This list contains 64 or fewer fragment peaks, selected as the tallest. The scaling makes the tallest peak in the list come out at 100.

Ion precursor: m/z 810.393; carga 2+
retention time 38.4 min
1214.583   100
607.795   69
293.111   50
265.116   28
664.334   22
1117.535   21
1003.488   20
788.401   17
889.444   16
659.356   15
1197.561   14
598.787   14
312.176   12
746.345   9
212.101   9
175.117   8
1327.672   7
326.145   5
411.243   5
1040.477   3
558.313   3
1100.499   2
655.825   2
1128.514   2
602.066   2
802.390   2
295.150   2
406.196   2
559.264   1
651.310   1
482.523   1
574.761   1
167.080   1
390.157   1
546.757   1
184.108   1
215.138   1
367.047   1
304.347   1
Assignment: YELPNNTETFVHR, confident
Modifications: none
Molecular formula: C72H106N20O23
Share of listed intensity explained: 94%
Cleavages seen: 11 of 12
Termini: one end was not made by the enzyme
Residues whose order the peaks leave open: Y1-E2
Identified fragments:
* 1214.583 = y10
* 607.795 = y10^2
* 293.111 = b2
* 265.116 = a2
* 664.334 = y11^2
* 1117.535 = y9
* 1003.488 = y8
* 788.401 = y6
* 889.444 = y7
* 659.356 = y5
* 1197.561 = y10-NH3
* 598.787 = y10-H2O^2
* 312.176 = y2
* 212.101 = internal PN
* 175.117 = y1
* 1327.672 = y11
* 326.145 = internal PNN
* 411.243 = y3
* 558.313 = y4
* 1100.499 = y9-NH3
* 655.825 = y11-NH3^2
* 295.150 = y2-NH3
* 406.196 = b3
* 559.264 = y9^2
* 184.108 = internal PN-CO

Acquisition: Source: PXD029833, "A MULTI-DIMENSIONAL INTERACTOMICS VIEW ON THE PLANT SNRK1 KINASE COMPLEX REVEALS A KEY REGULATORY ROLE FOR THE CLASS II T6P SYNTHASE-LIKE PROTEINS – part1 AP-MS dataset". The sample was obtained from Arabidopsis thaliana. Digestion: trypsin.